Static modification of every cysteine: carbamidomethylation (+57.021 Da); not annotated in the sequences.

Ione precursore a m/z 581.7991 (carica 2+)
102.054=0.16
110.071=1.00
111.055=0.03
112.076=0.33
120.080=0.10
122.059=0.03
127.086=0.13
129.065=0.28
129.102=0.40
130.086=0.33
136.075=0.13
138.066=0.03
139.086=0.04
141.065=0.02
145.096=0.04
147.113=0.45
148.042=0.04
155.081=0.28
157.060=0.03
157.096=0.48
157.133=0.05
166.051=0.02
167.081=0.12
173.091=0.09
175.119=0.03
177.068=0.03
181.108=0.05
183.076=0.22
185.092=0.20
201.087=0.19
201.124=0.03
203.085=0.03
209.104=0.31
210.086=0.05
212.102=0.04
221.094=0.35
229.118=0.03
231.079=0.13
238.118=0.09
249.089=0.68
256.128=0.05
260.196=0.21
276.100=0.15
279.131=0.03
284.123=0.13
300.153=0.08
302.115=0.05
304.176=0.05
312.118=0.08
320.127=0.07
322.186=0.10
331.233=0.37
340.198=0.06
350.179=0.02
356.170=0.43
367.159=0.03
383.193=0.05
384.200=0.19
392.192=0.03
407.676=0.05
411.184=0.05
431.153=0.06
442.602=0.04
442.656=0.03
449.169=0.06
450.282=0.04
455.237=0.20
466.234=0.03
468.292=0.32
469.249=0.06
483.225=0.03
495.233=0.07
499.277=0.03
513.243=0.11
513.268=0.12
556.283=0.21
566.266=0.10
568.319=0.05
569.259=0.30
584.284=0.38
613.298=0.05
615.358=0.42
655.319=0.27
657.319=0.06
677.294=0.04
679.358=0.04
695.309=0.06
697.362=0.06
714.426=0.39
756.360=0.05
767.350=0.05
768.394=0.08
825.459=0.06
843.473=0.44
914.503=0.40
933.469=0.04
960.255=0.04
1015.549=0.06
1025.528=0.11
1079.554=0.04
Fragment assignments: {"imm E": 102.05, "imm H": 110.07, "imm F": 120.08, "y1-H2O": 129.10, "y1-NH3": 130.09, "internal TA-CO": 145.10, "y1": 147.11, "internal TA-H2O": 155.08, "internal TA": 173.09, "internal HA-CO": 181.11, "internal AE-H2O": 183.08, "b2-CH4SO": 185.09, "internal AE": 201.09, "internal EV-CO": 201.12, "internal HA": 209.10, "a2": 221.09, "internal EV": 229.12, "b2-H2O": 231.08, "b2": 249.09, "b3-CH4SO": 256.13, "y2": 260.20, "internal AEV": 300.15, "b3-H2O": 302.12, "b3": 320.13, "internal HAL": 322.19, "y3": 331.23, "internal FHA": 356.17, "internal VFH": 384.20, "b7-H2O(2+)": 407.68, "b4": 449.17, "y4-H2O": 450.28, "internal VFHA": 455.24, "y4": 468.29, "y9-H2O(2+)": 499.28, "internal EVFH": 513.24, "y5": 615.36, "b6-H2O": 677.29, "b6": 695.31, "y6": 714.43, "y7-H2O": 825.46, "y7": 843.47, "y8": 914.50, "y9": 1015.55}
Best hit: M[Oxidation]TAEVFHALK 0.99
Molecular formula: C52H83N13O15S; Error: -1.4 ppm; Explained intensity: 65%; Bonds covered: 9 of 9; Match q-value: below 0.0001; Residues the ladder does not order: none

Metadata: Proteolysis: trypsin. Tandem mass spectra were obtained on Q Exactive.